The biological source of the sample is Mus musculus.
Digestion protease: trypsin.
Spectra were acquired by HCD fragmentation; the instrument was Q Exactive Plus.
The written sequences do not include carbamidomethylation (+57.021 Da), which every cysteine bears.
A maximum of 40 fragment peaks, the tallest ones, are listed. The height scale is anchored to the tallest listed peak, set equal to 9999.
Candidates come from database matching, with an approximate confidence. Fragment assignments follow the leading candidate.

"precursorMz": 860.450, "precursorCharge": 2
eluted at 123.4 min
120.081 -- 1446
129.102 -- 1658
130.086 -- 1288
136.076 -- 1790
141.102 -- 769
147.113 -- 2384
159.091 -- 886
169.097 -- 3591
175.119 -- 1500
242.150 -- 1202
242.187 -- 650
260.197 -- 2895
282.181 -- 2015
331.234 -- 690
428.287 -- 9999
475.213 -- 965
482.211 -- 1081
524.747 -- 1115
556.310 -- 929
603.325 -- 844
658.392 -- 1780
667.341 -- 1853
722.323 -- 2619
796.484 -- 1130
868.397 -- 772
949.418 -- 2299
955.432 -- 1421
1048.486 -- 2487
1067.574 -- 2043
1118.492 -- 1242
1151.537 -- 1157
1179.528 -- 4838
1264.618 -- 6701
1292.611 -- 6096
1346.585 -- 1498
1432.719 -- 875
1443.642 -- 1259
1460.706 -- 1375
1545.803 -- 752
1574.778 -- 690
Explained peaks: y1 +K 147.113 | y2 +L 260.197 | y3 +A 331.234 | y4 +P 428.287 | b5 603.325 | b8 +GCE 949.418 | b8^2+ 475.213 | b9 +V 1048.486 | b9^2+ 524.747 | b10 +M 1179.528 | b11 +I 1292.611 | b13 +PA 1460.706 | y1-18 129.102 | y1-17 130.086 | y2-18 242.187 | a10 1151.537 | a11 1264.618 | int PA-28 141.102 | int PA 169.097 | int IPA 282.181 | imm. F 120.081
Match: RFGLEGCEVMIPALK
Estimated confidence: confident
Other possibilities: none
Modifications: only the fixed ones
Molecular formula: C76H126N20O21S2
Intensity explained: 69%
Protein match: 2-oxoglutarate dehydrogenase-like, mitochondrial (Ogdhl, E9Q7L0)
Organism: Mus musculus
Measured neutral mass: 1718.885 Da